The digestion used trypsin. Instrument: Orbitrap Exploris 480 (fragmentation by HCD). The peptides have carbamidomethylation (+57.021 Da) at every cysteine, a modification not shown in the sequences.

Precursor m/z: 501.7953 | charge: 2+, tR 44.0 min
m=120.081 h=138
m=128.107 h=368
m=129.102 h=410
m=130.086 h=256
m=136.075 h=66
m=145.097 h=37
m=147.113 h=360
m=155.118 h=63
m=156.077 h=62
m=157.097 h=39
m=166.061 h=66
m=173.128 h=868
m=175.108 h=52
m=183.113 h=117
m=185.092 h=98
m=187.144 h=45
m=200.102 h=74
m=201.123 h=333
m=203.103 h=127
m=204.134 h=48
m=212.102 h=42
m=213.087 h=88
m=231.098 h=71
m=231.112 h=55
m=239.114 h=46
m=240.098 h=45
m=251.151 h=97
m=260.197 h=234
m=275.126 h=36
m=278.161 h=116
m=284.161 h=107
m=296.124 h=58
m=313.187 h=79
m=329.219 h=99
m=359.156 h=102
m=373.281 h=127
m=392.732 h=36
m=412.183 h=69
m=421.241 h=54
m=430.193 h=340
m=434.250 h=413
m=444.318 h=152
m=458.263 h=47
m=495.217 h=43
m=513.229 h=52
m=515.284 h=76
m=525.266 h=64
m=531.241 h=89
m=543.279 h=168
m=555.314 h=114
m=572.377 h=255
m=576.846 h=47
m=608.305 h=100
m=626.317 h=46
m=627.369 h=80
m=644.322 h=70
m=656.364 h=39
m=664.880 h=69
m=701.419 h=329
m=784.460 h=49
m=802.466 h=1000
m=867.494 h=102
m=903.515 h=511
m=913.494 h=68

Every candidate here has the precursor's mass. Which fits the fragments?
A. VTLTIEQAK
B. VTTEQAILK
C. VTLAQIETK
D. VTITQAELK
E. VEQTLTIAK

Choice B, VTTEQAILK. Matched b and y ions stand at 4 for A, 9 for B, 4 for C, 5 for D and 2 for E.

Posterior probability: 0.99
Fragment matches: [(129.102, "y1-H2O"), (130.086, "y1-NH3"), (147.113, "y1"), (173.128, "a2"), (175.108, "int TT-CO"), (183.113, "b2-H2O"), (185.092, "int TT-H2O"), (200.102, "int QA"), (201.123, "b2"), (203.103, "int TT"), (213.087, "int TE-H2O"), (231.098, "int TE"), (260.197, "y2"), (284.161, "b3-H2O"), (313.187, "int QAI"), (359.156, "int TEQ"), (373.281, "y3"), (392.732, "y7-H2O++"), (430.193, "int TEQA"), (444.318, "y4"), (572.377, "y5"), (701.419, "y6"), (784.460, "y7-H2O"), (802.466, "y7"), (903.515, "y8")]